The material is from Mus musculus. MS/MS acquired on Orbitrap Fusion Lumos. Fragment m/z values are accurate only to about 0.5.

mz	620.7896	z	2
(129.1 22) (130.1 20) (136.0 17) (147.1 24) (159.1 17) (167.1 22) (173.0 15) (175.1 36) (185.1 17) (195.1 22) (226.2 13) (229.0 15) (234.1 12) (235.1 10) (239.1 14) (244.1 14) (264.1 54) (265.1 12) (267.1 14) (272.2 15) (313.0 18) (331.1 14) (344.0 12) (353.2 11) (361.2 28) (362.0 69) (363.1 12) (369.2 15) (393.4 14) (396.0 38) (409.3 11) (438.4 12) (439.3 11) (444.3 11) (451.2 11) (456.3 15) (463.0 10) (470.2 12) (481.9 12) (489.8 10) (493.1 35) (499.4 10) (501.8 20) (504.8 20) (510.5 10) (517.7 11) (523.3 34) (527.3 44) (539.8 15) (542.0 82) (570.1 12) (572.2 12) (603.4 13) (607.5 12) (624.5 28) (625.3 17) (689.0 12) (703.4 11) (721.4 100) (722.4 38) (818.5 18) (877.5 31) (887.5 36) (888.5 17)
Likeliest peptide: SAPPS(+79.97)PPPPGTR
Confidence: 0.99
Protein match: G-protein-signaling modulator 3 (Gpsm3, Q3U1Z5)
Position in protein: 34-45
Measured neutral mass: 1239.565 Da
Order not fixed by the main ion series: S1-A2, P8-T11
Identified fragments:
ion	m/z
b2	159.1
y1	175.1
y6^2	313.0
b4	353.2
y7^2	361.2
y8-98^2	396.0
y9^2 or y10-98^2	493.1
y5	527.3
y10^2	542.0
y6	624.5
y7	721.4
y7 iso1	722.4
y9-98	887.5